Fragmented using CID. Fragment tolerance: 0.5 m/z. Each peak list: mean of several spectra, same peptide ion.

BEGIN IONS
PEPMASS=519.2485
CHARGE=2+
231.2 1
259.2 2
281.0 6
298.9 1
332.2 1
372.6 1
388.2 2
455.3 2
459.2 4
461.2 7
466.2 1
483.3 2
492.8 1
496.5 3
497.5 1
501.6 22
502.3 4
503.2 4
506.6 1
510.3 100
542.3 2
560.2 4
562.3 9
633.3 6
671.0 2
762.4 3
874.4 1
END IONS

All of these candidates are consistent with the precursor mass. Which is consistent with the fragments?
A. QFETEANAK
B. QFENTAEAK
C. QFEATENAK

Chosen: C (QFEATENAK).

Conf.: very strong
Matched peaks:
m/z 332.2: y3+
m/z 388.2: b3-NH3+
m/z 455.3: y8++
m/z 459.2: b4-NH3+
m/z 461.2: y4+
m/z 510.3: prec-H2O++
m/z 560.2: b5-NH3+
m/z 562.3: y5+
m/z 633.3: y6+
m/z 762.4: y7+